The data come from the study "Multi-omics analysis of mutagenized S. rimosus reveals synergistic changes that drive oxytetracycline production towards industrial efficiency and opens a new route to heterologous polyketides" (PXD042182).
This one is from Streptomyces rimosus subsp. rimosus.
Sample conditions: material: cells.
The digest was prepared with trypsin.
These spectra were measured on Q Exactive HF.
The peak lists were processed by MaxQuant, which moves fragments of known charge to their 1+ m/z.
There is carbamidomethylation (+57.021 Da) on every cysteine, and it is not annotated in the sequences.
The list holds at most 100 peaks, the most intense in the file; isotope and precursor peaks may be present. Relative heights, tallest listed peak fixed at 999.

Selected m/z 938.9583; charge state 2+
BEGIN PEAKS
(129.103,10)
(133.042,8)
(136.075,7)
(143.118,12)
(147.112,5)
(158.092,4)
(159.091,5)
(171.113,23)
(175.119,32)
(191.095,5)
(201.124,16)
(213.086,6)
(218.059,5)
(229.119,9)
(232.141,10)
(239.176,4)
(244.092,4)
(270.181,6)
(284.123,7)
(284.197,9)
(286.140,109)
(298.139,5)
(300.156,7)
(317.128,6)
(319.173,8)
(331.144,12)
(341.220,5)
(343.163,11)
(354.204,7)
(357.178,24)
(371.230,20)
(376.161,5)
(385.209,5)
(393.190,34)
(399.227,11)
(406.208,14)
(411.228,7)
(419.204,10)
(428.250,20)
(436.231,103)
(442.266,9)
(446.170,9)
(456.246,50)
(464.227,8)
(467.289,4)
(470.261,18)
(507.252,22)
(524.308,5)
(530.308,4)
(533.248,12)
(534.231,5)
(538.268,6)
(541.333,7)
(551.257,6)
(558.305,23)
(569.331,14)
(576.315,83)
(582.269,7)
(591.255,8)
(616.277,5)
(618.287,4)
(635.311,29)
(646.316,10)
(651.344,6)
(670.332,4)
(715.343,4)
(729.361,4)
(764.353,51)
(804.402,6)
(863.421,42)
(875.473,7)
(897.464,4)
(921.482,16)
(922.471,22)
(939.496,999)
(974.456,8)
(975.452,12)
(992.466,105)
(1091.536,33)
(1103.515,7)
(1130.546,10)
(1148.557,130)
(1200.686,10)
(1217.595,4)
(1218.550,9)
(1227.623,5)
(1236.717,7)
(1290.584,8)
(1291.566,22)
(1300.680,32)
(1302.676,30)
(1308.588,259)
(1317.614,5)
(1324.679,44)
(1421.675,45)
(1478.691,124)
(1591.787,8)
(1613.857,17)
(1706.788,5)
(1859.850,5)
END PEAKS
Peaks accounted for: {"175.12": "y1 +R", "232.14": "y2 +G", "319.17": "y3 +S", "406.21": "y4 +S", "507.25": "y5 +T", "635.31": "y6 +Q", "764.35": "y7 +E", "863.42": "y8 +V", "992.47": "y9 +E", "1091.54": "y10 +V", "1148.56": "y11 +G", "1308.59": "y12 +C", "1421.68": "y13 +I", "1478.69": "y14 +G", "1591.79": "y15 +L", "171.11": "b2 +VA", "286.14": "b3 +D", "399.23": "b4 +L", "456.25": "b5 +G", "569.33": "b6 +I", "729.36": "b7 +C", "158.09": "y1-NH3", "618.29": "y6-NH3", "974.46": "y9-H2O", "1130.55": "y11-H2O", "1290.58": "y12-H2O", "1291.57": "y12-NH3", "143.12": "a2", "371.23": "a4", "428.25": "a5", "541.33": "a6", "201.12": "int DL-CO", "218.06": "int CG", "229.12": "int DL", "284.20": "int LGI", "300.16": "int ADL", "317.13": "int CGV", "331.14": "int GIC", "357.18": "int VEQ", "385.21": "int GVEV", "446.17": "int CGVE", "133.04": "immonium C(cam)"}
Possible identities: {"VADLGICGVEVEQTSSGR": "99%"}
Mods: only the fixed ones | Chemical formula: C76H129N23O30S | Precursor error: +1.3 ppm | Share of listed intensity explained: 44% | Backbone bonds with an ion: 16 of 17 | Protein match: ATPase AAA-type core domain-containing protein (SRIMR7_20865, A0ABY3Z2W4) | Measured neutral mass: 1875.902 Da